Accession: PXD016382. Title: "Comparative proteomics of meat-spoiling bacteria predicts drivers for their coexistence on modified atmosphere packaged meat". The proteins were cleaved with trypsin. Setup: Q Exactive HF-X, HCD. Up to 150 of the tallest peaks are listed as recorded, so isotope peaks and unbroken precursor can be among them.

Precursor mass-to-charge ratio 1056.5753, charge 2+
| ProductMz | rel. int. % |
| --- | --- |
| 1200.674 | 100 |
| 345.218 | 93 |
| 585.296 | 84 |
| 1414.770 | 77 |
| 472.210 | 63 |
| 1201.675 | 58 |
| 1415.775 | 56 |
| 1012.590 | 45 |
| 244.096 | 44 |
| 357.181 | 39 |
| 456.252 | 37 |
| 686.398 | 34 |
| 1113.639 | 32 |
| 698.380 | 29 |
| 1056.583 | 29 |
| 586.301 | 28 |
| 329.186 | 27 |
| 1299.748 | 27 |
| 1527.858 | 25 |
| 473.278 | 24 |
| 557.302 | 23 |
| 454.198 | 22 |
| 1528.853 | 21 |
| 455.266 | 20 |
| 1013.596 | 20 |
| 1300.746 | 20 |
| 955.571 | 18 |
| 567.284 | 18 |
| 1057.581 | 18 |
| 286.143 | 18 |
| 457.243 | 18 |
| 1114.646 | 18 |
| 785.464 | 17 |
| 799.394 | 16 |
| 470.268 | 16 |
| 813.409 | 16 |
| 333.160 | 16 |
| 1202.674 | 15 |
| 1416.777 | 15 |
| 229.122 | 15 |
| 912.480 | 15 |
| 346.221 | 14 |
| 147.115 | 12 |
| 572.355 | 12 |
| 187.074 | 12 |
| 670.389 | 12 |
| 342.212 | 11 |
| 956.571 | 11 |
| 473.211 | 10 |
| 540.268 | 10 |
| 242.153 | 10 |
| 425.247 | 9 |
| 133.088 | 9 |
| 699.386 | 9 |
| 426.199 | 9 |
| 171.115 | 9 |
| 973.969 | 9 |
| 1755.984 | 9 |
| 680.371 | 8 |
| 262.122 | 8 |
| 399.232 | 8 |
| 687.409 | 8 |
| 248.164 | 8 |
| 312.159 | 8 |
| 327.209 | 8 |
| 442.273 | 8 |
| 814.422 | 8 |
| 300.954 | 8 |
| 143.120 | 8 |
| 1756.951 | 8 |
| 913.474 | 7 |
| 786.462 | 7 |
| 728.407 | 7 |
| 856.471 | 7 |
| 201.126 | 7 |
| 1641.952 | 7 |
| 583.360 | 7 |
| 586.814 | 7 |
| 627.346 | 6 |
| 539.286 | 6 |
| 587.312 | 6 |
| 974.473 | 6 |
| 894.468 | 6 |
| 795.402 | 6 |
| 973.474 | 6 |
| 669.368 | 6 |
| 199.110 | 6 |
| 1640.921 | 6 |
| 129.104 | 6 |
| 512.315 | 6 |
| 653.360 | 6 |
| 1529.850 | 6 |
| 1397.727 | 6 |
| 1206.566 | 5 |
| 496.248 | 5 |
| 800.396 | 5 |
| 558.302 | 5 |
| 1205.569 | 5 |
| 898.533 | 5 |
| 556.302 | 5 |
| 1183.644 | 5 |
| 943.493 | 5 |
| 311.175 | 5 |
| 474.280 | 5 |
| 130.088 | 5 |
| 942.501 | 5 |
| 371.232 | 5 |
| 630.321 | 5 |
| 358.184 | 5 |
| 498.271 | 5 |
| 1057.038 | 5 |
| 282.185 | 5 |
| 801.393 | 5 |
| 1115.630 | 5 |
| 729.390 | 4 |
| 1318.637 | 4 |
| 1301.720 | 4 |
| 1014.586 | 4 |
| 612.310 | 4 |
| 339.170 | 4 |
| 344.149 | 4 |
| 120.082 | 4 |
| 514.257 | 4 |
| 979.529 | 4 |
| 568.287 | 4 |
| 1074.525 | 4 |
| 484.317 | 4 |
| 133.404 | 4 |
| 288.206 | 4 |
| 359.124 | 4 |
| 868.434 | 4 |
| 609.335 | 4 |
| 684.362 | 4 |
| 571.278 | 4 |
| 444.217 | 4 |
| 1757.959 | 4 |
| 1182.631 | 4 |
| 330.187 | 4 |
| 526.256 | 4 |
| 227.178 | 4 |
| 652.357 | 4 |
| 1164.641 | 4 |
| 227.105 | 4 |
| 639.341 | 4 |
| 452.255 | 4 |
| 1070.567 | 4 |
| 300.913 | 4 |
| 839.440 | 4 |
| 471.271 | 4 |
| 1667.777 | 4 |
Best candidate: DAGIDLIDVSTGGLVNVQPTK, probability 99%
PTMs: none | Monoisotopic mass: 2111.1110 Da | Precursor error: +11.8 ppm | Intensity explained: 75% | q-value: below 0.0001 | Taxon: Carnobacterium divergens | Order not fixed by the main ion series: D1-A2, G13-L14, N16-V17
Explained peaks: 1200.674 y12 | 345.218 y3 | 585.296 b6 | 1414.770 y14 | 472.210 b5 | 1201.675 y12 isotope | 1415.775 y14 isotope | 1012.590 y10 | 244.096 b3 | 357.181 b4 | 456.252 y4-NH3 | 686.398 y6 | 1113.639 y11 | 698.380 b7 | 1056.583 precursor++ | 586.301 b6 isotope | 329.186 a4 | 1299.748 y13 | 1527.858 y15 | 473.278 y4 | 557.302 a6 | 454.198 b5-H2O | 1528.853 y15 isotope | 455.266 y4-H2O | 1013.596 y10 isotope | 1300.746 y13 isotope | 955.571 y9 | 567.284 b6-H2O | 286.143 GID internal | 1114.646 y11 isotope | 785.464 y7 | 813.409 b8 | 1202.674 y12 2nd isotope | 1416.777 y14 2nd isotope | 229.122 ID internal | 912.480 b9 | 346.221 y3 isotope | 147.115 y1 | 187.074 b2 | 670.389 a7 | 956.571 y9 isotope | 473.211 b5 isotope | 242.153 AGI internal | 699.386 b7 isotope | 171.115 GI internal | 1755.984 y17 | 680.371 b7-H2O | 399.232 GIDL internal | 248.164 y2 | 327.209 y3-H2O | 143.120 GI-CO internal | 786.462 y7 isotope | 201.126 ID-CO internal | 894.468 b9-H2O | 795.402 b8-H2O | 669.368 y6-NH3 | 199.110 PT internal | 129.104 y1-H2O | 1529.850 y15 2nd isotope | 558.302 a6 isotope | 1183.644 y12-NH3 | 474.280 y4 isotope | 130.088 y1-NH3 | 358.184 b4 isotope | 339.170 b4-H2O | 568.287 b6-H2O isotope | 444.217 a5 | 330.187 a4 isotope | 227.178 LI internal